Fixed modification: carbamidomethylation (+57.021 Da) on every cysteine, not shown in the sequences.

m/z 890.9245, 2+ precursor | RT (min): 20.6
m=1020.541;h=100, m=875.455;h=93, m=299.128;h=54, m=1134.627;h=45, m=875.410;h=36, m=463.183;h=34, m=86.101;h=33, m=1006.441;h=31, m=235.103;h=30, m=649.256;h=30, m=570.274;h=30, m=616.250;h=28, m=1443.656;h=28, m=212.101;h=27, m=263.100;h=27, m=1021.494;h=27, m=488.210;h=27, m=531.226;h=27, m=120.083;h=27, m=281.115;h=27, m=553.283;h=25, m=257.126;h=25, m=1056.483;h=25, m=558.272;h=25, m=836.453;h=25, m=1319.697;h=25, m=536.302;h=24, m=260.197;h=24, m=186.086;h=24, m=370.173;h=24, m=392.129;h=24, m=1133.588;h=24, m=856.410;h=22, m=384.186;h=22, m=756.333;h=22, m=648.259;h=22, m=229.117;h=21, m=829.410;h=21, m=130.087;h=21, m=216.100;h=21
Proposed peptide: DFEANAIGQIGEEFLK
Assignment confidence: good
Mods: none
Elemental formula: C80H121N19O27
Calculated mass: 1779.8679 Da
Precursor error: -18.8 ppm
Backbone bonds with an ion: 6 of 15
Precursor neutral mass: 1779.834 Da
Order not fixed by the main ion series: D1-F2, E3-A4, N5-A6, G8-E12, E13-F14, L15-K16
Peak identities:
120.083: imm. F
130.087: y_1-NH3
235.103: a_2
257.126: int(ANA)
260.197: y_2
263.100: b_2
463.183: b_4
536.302: y_4
648.259: b_6
1020.541: y_9

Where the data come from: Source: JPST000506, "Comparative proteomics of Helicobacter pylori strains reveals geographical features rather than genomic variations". Sample details: organism: Helicobacter pylori. Peptides were generated by digestion with trypsin.